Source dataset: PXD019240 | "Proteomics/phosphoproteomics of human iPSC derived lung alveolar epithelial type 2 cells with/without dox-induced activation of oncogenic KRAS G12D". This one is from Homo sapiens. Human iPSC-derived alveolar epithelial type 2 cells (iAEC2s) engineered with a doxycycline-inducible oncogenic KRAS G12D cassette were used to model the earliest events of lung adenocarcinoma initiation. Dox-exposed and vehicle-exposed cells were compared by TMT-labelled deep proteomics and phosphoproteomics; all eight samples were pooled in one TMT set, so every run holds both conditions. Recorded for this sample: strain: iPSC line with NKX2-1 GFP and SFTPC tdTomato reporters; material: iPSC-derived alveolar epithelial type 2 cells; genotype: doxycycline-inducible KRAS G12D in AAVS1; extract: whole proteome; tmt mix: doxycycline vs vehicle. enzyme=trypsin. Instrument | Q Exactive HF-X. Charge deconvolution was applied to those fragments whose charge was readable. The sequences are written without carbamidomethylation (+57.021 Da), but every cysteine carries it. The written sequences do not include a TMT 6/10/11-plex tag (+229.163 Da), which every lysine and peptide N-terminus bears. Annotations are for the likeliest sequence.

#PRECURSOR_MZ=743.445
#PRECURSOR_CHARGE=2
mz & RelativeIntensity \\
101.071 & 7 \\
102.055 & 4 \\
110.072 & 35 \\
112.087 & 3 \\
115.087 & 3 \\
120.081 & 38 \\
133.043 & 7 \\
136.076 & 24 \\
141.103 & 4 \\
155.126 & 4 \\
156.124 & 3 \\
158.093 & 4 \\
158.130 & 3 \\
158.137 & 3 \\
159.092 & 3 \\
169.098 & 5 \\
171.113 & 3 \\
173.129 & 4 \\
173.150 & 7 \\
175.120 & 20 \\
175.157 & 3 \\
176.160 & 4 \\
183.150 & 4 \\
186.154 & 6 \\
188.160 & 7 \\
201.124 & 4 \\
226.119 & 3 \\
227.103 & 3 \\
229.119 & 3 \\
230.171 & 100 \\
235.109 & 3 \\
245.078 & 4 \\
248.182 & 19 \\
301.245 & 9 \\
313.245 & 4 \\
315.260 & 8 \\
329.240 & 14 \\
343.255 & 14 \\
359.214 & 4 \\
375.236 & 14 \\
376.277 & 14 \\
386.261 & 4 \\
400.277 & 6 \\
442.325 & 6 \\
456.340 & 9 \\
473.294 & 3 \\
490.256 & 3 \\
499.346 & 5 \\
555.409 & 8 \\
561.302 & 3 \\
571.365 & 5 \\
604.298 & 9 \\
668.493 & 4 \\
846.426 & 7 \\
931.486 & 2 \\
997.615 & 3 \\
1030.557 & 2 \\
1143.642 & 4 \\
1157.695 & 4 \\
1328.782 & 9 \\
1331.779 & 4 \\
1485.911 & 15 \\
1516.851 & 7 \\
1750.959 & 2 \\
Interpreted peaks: 230.171 = whole tag; 175.120 = y1; 375.236 = y3; 343.255 = b1; 456.340 = b2; 555.409 = b3; 315.260 = a1; 101.071 = Imm-Q; 102.055 = Imm-E; 158.093 = y1-NH3; 1143.642 = y10; 668.493 = b4; 561.302 = y5; 112.087 = Imm-R-NH3; 1030.557 = y9; 931.486 = y8
Assignment: LLVLQEADSIR
P(correct): 99%
Other possibilities: none
Molecular formula: C63[13C]4H117N16[15N]O20
Theoretical neutral mass: 1484.8765 Da
Intensity explained: 38%
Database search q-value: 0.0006
Organism: Homo sapiens
Precursor neutral mass: 1484.875 Da
Residues the ladder does not order: Q5-E6, A7-D8, S9-I10